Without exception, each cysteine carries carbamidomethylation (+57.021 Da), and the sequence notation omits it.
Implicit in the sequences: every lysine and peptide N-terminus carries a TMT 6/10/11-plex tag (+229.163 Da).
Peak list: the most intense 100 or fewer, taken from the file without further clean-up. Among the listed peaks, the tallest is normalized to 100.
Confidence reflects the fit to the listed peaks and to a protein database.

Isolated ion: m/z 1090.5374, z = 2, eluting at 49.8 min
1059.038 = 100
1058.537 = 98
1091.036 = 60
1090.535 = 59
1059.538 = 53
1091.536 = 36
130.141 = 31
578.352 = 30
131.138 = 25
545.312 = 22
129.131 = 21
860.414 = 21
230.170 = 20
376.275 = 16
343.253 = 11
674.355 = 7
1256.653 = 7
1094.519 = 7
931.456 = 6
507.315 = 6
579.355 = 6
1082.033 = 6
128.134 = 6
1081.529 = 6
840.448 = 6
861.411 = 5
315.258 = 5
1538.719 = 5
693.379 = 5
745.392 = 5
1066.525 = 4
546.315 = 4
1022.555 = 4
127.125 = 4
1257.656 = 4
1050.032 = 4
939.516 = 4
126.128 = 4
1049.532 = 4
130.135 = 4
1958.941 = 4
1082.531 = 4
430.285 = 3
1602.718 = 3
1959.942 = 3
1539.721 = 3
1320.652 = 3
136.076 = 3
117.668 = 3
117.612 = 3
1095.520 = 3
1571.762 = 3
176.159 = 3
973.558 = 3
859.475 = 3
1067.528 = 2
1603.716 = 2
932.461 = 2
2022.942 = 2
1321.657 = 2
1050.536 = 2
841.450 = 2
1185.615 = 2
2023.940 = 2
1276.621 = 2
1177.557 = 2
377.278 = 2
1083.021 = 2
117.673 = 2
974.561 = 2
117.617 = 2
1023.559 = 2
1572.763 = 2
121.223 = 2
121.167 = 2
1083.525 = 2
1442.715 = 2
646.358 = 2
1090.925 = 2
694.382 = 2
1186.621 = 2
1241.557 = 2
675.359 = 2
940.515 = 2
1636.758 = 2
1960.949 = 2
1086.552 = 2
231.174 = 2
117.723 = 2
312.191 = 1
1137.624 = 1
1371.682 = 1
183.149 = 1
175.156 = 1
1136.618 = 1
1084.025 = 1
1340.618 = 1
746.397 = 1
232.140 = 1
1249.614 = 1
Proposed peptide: LSDEADAYM(ox)VFDAMK
Estimated probability: 0.99
Modifications: oxidation on M9; Theoretical neutral mass: 2179.0583 Da; Backbone bonds with an ion: 14 of 14; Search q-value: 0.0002; Protein match: DNA-binding protein (DQK91_02455, A0A6P1ZLI1); Location: 56-70; Order not shown by the fragments: none
What each peak is: 126.128 = reporter; 127.125 = reporter; 128.134 = reporter; 129.131 = reporter; 130.135 = reporter; 130.141 = reporter; 131.138 = reporter; 136.076 = imm(Y); 230.170 = intact tag; 231.174 = intact tag iso1; 315.258 = a1; 343.253 = b1; 376.275 = y1; 377.278 = y1 iso1; 430.285 = b2; 507.315 = y2; 545.312 = b3; 546.315 = b3 iso1; 578.352 = y3; 579.355 = y3 iso1; 646.358 = a4; 674.355 = b4; 675.359 = b4 iso1; 693.379 = y4; 694.382 = y4 iso1; 745.392 = b5; 746.397 = b5 iso1; 840.448 = y5; 841.450 = y5 iso1; 860.414 = b6; 861.411 = b6 iso1; 931.456 = b7; 932.461 = b7 iso1; 939.516 = y6; 940.515 = y6 iso1; 1022.555 = y7-CH4SO; 1023.559 = y7-CH4SO iso1; 1058.537 = precursor-CH4SO++; 1059.038 = precursor-CH4SO++ iso1; 1059.538 = precursor-CH4SO++ iso2; 1066.525 = a8; 1067.528 = a8 iso1; 1081.529 = precursor-H2O++; 1082.033 = precursor-H2O++ iso1; 1082.531 = precursor-H2O++ iso2; 1086.552 = y7; 1090.535 = precursor++; 1091.036 = precursor++ iso1; 1091.536 = precursor++ iso2; 1094.519 = b8; 1095.520 = b8 iso1; 1177.557 = b9-CH4SO; 1185.615 = y8-CH4SO; 1186.621 = y8-CH4SO iso1; 1241.557 = b9; 1249.614 = y8; 1256.653 = y9-CH4SO; 1257.656 = y9-CH4SO iso1; 1276.621 = b10-CH4SO; 1320.652 = y9; 1321.657 = y9 iso1; 1340.618 = b10; 1371.682 = y10-CH4SO; 1442.715 = y11-CH4SO; 1538.719 = b12-CH4SO; 1539.721 = b12-CH4SO iso1; 1571.762 = y12-CH4SO; 1572.763 = y12-CH4SO iso1; 1602.718 = b12; 1603.716 = b12 iso1

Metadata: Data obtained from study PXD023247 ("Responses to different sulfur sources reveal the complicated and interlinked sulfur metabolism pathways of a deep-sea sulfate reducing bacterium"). The sample under study is from Oceanidesulfovibrio marinus. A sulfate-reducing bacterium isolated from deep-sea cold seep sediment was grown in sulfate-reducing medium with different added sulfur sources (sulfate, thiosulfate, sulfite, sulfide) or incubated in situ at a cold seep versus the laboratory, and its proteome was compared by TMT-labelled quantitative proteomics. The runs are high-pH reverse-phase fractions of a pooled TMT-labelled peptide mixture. Conditions of this sample: run type: fraction series; strain: CS1; material: cells. The sample was digested using trypsin. Note that the data were acquired on Q Exactive Plus with HCD fragmentation.